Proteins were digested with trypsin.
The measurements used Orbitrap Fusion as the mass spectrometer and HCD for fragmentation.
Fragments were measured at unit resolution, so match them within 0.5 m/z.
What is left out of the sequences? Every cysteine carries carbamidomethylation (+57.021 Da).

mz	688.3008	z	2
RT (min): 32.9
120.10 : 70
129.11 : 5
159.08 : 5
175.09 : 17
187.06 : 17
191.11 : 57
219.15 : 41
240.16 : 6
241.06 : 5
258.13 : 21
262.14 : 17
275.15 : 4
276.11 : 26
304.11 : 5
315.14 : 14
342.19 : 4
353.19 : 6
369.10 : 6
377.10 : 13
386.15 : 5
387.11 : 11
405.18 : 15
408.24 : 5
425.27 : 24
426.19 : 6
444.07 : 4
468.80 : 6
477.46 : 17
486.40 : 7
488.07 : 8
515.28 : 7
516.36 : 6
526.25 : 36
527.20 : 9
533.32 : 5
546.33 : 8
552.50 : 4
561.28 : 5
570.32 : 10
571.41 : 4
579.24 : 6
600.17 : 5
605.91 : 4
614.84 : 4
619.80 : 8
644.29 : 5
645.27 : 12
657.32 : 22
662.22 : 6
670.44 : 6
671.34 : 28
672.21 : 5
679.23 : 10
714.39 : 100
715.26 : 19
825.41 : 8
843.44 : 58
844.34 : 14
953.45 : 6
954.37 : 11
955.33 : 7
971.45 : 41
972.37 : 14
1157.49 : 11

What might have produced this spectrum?
FAGEQEGMTYSR (almost certain)

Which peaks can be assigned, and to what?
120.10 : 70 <?>
129.11 : 5 <?>
159.08 : 5 <?>
175.09 : 17 <y1>
187.06 : 17 <?>
191.11 : 57 <a2>
219.15 : 41 <b2>
240.16 : 6 <?>
241.06 : 5 <?>
258.13 : 21 <b3-H2O>
262.14 : 17 <y2>
275.15 : 4 <?>
276.11 : 26 <b3>
304.11 : 5 <?>
315.14 : 14 <?>
342.19 : 4 <?>
353.19 : 6 <?>
369.10 : 6 <?>
377.10 : 13 <a4>
386.15 : 5 <?>
387.11 : 11 <b4-H2O>
405.18 : 15 <b4>
408.24 : 5 <y3-NH3>
425.27 : 24 <y3>
426.19 : 6 <y3 iso1>
444.07 : 4 <?>
468.80 : 6 <?>
477.46 : 17 <y8-H2O^2+>
486.40 : 7 <y8^2+>
488.07 : 8 <?>
515.28 : 7 <b5-H2O>
516.36 : 6 <?>
526.25 : 36 <y4>
527.20 : 9 <y4 iso1>
533.32 : 5 <b5>
546.33 : 8 <?>
552.50 : 4 <?>
561.28 : 5 <?>
570.32 : 10 <y10-H2O^2+>
571.41 : 4 <?>
579.24 : 6 <y10^2+>
600.17 : 5 <?>
605.91 : 4 <?>
614.84 : 4 <y11^2+>
619.80 : 8 <?>
644.29 : 5 <b6-H2O>
645.27 : 12 <b6-NH3>
657.32 : 22 <y5>
662.22 : 6 <b6>
670.44 : 6 <?>
671.34 : 28 <?>
672.21 : 5 <?>
679.23 : 10 <precursor-H2O^2+>
714.39 : 100 <y6>
715.26 : 19 <y6 iso1>
825.41 : 8 <y7-H2O>
843.44 : 58 <y7>
844.34 : 14 <y7 iso1>
953.45 : 6 <y8-H2O>
954.37 : 11 <y8-NH3>
955.33 : 7 <y8-NH3 iso1>
971.45 : 41 <y8>
972.37 : 14 <y8 iso1>
1157.49 : 11 <y10>

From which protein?
O-succinylhomoserine sulfhydrylase (metZ, A0A7Y7QVC1, Sphingomonas sanguinis), residues 56 to 67; the same sequence is also encoded elsewhere (other genes: 1).

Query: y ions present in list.
y1, y2, y3, y4, y5, y6, y7, y8, y10 and y11.